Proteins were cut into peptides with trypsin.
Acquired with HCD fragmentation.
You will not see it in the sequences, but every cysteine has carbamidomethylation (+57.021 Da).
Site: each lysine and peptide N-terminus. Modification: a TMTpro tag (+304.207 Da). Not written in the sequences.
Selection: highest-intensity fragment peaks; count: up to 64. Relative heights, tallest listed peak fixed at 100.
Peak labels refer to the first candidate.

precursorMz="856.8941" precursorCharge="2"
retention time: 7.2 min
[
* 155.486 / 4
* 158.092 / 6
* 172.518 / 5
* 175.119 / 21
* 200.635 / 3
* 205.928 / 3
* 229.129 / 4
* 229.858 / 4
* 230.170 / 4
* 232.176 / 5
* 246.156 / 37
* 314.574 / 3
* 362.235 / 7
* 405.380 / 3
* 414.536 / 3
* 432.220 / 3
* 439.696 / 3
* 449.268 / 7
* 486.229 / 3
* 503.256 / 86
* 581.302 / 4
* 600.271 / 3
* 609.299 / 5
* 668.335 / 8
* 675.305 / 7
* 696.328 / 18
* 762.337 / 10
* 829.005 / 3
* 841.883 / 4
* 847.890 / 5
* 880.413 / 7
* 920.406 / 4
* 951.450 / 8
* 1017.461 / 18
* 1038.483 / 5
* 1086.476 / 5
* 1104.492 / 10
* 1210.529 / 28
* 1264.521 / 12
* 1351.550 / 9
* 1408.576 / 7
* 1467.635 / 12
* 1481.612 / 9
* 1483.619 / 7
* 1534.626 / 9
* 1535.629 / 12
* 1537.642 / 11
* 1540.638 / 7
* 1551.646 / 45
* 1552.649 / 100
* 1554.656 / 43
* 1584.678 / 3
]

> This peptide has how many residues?
Number of residues: 15.

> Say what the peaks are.
503.256 (y5), 246.156 (y2), 1210.529 (b10), 175.119 (y1), 696.328 (b4), 1017.461 (y11), 1264.521 (y13), 1467.635 (b13), 1104.492 (y12), 762.337 (y8), 1351.550 (y14), 951.450 (b7), 668.335 (a4), 880.413 (b6), 675.305 (y7), 449.268 (b2), 362.235 (b1), 158.092 (y1-NH3), 1086.476 (y12-H2O), 847.890 (prec-H2O++), 1038.483 (b8), 609.299 (b3), 581.302 (a3), 920.406 (y10), 229.129 (y2-NH3), 600.271 (y6-H2O), 432.220 (y4), 486.229 (y5-NH3)

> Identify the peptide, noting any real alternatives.
1. GSCSPSASGDAGEAR, probability 99%

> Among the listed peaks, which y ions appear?
y1, y2, y4, y5, y7, y8, y10, y11, y12, y13 and y14.